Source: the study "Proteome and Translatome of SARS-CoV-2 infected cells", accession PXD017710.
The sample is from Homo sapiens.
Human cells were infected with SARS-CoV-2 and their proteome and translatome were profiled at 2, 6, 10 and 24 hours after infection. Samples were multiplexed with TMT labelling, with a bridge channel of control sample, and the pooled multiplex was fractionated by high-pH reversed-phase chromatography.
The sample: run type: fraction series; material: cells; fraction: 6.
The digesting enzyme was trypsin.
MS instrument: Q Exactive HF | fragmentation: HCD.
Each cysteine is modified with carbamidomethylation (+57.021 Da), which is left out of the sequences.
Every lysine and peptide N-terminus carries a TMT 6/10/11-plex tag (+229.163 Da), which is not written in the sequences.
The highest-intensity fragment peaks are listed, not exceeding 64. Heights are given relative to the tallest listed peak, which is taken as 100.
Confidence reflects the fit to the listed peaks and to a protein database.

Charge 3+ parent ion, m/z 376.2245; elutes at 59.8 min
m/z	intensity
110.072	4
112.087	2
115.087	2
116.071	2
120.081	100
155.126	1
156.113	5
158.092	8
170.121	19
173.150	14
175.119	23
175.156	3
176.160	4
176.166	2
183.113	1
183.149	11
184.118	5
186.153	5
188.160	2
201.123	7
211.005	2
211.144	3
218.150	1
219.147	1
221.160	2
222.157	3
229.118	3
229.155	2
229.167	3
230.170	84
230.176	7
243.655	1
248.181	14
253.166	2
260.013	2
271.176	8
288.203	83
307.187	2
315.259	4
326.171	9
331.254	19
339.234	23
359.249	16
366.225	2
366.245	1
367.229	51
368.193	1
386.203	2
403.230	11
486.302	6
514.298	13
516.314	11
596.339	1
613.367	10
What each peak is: 120.081 -> immonium F, 230.170 -> cleaved tag, 288.203 -> y(2), 367.229 -> b(1), 175.119 -> y(1), 339.234 -> a(1), 514.298 -> b(2), 183.149 -> int. PL-CO, 403.230 -> y(3), 516.314 -> y(4), 613.367 -> y(5), 326.171 -> int. PLD, 271.176 -> y(2)-NH3, 158.092 -> y(1)-NH3, 201.123 -> int. LD-CO, 486.302 -> a(2), 184.118 -> b(1)^2+, 110.072 -> immonium H, 229.118 -> int. LD, 211.144 -> int. PL, 112.087 -> immonium R-NH3, 307.187 -> y(5)^2+, 386.203 -> y(3)-NH3, 596.339 -> y(5)-NH3
Peptide candidates:
1. HFPLDLR (confidence 99%)
PTMs: only the fixed ones
Precursor mass error: +1.7 ppm
Bond coverage: 6 of 6
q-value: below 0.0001
Measured neutral mass: 1125.652 Da
Order taken from the database: none